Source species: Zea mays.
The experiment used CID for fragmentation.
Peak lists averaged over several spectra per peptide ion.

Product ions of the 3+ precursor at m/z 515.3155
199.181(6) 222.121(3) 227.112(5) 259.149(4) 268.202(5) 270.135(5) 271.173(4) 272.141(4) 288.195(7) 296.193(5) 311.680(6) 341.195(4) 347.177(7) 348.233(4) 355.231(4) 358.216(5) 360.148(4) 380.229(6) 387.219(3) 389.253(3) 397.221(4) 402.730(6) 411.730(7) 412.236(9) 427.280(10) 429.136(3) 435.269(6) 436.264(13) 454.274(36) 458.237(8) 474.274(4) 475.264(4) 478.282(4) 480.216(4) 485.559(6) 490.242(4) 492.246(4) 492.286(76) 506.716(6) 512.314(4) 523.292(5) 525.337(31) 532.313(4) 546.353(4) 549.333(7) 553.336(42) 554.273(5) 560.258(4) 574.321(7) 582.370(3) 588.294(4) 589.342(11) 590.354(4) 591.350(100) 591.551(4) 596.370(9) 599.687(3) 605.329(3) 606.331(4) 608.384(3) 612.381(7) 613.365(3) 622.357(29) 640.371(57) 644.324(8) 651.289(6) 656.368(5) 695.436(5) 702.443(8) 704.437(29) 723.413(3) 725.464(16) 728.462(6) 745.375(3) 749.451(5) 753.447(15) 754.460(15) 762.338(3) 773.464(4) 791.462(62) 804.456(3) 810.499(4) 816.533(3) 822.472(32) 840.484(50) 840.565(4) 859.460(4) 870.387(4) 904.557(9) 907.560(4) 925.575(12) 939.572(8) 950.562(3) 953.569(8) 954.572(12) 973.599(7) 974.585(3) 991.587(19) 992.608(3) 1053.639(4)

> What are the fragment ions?
* 288.195 = y2
* 435.269 = y3
* 492.286 = y4
* 591.350 = y5
* 704.437 = y6
* 791.462 = y7
* 904.557 = y8
* 991.587 = y9
* 341.195 = b3
* 454.274 = b4
* 553.336 = b5
* 640.371 = b6
* 753.447 = b7
* 840.484 = b8
* 953.569 = b9
* 271.173 = y2-NH3
* 474.274 = y4-H2O
* 475.264 = y4-NH3
* 574.321 = y5-NH3
* 773.464 = y7-H2O
* 387.219 = y7-H2O^2
* 973.599 = y9-H2O
* 974.585 = y9-NH3
* 227.112 = b2-NH3
* 436.264 = b4-H2O
* 622.357 = b6-H2O
* 311.680 = b6-H2O^2
* 822.472 = b8-H2O
* 411.730 = b8-H2O^2
* 412.236 = b8-NH3^2
* 612.381 = a6
* 725.464 = a7
* 925.575 = a9
* 754.460 = b7 M+1

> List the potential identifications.
#1 RSPLVSLSLVGFIR (firm, 99%)

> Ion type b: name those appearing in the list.
b3, b4, b5, b6, b7, b8 and b9.

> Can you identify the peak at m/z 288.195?
The peak at m/z 288.195 is y2: the last 2 residues (IR), charge 1+.

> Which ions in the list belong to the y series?
y2, y3, y4, y5, y6, y7, y8 and y9.